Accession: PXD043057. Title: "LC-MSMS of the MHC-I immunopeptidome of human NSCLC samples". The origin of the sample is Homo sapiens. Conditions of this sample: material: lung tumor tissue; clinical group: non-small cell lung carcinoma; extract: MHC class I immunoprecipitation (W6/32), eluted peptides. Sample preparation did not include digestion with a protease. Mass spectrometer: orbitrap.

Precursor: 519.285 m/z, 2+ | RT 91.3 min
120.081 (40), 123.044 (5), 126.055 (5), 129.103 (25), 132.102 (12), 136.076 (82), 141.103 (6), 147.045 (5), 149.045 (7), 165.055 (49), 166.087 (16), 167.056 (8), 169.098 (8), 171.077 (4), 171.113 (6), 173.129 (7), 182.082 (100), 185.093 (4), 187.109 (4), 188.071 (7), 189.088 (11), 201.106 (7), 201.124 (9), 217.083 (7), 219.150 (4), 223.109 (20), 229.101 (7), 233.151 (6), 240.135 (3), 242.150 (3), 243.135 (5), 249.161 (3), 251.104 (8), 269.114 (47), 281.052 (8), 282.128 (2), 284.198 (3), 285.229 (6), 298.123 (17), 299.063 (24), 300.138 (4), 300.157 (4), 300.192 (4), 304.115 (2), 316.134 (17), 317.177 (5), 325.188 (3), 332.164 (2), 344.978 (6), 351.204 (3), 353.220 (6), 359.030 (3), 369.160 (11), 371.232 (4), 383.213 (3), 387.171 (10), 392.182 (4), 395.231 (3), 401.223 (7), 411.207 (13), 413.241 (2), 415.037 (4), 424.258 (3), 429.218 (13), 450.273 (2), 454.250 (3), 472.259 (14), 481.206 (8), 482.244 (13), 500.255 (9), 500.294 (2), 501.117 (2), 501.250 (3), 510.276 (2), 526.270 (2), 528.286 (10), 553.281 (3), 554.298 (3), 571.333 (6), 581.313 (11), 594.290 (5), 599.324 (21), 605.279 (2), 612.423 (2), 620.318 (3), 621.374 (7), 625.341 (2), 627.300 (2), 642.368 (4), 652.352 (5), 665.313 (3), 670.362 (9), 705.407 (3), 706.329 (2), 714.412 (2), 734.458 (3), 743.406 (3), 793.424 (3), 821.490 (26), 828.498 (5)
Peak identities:
- imm(Y), 136.076
- y1+, 182.082
- a2+, 189.088
- b2+, 217.083
- b3+, 304.115
- y5+, 621.374
- y6+, 734.458
- b7+, 743.406
- y7+, 821.490
Shortlist: {"SESLLRGIY": "very strong"}
Mods: none
Elemental formula: C46H76N12O15
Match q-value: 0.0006
Protein: Eukaryotic initiation factor 4A-I (EIF4A1, P60842)
Location: 40-48
Species: Homo sapiens
Measured neutral mass: 1036.555 Da
Residues whose order the peaks leave open: S1-E2, L5-G7